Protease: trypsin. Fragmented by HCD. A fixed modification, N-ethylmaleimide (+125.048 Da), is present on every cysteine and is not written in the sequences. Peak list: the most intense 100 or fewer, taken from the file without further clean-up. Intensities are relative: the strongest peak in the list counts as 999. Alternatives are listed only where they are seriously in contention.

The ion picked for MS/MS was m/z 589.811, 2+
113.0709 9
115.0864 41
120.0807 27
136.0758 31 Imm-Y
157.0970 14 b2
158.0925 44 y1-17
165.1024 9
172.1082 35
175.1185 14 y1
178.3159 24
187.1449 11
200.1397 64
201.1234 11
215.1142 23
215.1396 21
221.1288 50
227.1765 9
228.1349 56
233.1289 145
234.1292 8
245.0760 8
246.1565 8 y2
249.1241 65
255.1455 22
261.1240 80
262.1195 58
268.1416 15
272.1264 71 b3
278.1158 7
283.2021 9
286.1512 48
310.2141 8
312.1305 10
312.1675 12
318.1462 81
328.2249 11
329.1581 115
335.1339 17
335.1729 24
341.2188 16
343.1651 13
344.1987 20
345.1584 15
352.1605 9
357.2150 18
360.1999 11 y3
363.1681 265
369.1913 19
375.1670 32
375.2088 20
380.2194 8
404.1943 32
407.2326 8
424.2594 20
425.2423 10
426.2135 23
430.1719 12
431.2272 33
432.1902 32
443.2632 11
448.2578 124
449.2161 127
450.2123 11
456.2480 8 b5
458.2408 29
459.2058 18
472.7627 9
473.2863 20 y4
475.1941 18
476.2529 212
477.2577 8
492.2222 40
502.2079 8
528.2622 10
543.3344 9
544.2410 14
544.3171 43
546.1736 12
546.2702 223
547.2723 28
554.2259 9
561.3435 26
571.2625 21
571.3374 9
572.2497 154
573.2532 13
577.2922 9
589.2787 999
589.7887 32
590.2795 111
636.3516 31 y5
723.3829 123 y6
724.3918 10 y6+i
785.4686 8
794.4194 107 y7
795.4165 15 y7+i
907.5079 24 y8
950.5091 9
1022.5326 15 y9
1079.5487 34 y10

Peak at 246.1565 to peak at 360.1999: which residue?
The match is asparagine (N): gap 114.0434, residue mass 114.0429.

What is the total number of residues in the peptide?
Length: 11 residues.

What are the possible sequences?
- VGDLASYINAR [secure]